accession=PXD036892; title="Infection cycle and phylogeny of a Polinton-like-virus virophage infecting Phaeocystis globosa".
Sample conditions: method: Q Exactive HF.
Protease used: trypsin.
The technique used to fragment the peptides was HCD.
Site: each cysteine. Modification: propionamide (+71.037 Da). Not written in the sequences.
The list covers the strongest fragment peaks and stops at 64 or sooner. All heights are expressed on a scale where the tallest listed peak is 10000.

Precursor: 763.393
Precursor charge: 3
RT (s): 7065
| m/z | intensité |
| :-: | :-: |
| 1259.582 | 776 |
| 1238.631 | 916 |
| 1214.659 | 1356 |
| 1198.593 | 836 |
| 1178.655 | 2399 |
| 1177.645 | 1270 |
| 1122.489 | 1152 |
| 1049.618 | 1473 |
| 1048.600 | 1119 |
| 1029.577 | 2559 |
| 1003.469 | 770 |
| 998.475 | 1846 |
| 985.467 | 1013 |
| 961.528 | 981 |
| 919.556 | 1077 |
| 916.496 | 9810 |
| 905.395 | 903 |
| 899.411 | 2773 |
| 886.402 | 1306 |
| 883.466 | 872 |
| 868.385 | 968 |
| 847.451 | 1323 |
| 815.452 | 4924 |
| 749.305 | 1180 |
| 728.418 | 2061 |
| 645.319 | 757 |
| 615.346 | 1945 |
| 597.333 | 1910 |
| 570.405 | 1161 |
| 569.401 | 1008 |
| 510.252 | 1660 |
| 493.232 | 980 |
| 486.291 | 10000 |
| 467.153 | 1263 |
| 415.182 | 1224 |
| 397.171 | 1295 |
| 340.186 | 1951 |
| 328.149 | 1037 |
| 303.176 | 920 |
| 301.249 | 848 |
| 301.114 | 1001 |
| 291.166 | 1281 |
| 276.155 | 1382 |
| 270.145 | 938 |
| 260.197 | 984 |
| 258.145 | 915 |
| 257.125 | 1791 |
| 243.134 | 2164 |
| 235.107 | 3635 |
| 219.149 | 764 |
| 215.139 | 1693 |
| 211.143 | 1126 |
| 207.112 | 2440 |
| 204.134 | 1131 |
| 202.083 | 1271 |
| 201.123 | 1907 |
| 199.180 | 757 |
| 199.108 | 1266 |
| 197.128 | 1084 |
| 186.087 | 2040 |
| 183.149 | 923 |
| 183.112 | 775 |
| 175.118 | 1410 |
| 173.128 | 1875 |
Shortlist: {"SNNN[+0.9840]AITSTVAGQITSIEPLEK": 0.50, "SNN[+0.9840]NAITSTVAGQITSIEPLEK": 0.35}
The site of the modification is ambiguous.
Protein match: Cytochrome f (petA, A0A891ZPR1) | Protein positions: 195-216
Peak assignments, assuming the first: 202.08: b(2) | 257.13: int AGQ | 258.15: y(2)-H2O | 276.16: y(2) | 301.11: int NN[+0.9840]A | 340.19: int IEP | 486.29: y(4) | 728.42: y(6) | 815.45: y(7) | 916.50: y(8) | 985.47: b(10)-H2O | 1003.47: b(10) | 1029.58: y(9) | 1214.66: y(11) | 1259.58: b(13)